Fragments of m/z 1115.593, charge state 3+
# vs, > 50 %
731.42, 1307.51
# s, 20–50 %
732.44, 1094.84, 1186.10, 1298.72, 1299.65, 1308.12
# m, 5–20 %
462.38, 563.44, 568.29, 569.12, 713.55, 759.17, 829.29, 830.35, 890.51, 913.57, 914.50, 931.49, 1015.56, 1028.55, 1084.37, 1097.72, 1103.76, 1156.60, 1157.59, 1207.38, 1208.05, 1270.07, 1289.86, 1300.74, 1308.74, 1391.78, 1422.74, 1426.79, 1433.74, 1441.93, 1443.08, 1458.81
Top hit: AATPPPPPTTPQPPAPVAASAQPVSGGGIPATPFAK at M+1
Assignment confidence: 0.65
Also possible: AATPPPPPTTPQ(+0.98)PPAPVAASAQPVSGGGIPATPFAK (prob. 0.20); something else (prob. 0.15)
Measured neutral mass: 3343.757 Da (M+1 peak)
Fragment matches under the best match: y4 = 462.38, y5 = 563.44, y7 = 731.42, y7 13C = 732.44, b9 = 830.35, y20++ or b10-H2O = 913.57, b10 = 931.49, y11 = 1015.56, b11 = 1028.55, y24++ = 1094.84, b12 = 1156.60, y26++ = 1207.38, y14 = 1298.72, y14 13C = 1299.65, b29++ = 1307.51, y28++ = 1308.12, y15 = 1426.79, b32++ = 1441.93

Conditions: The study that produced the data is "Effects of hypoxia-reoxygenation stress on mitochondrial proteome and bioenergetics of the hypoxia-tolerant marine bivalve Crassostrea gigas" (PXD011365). The sample under study is from Magallana gigas. Conditions of this sample: material: gill mitochondria; extract: phosphoprotein-enriched mitochondrial proteins. Protease for the digest: trypsin. Fragment m/z values are accurate only to about 0.5.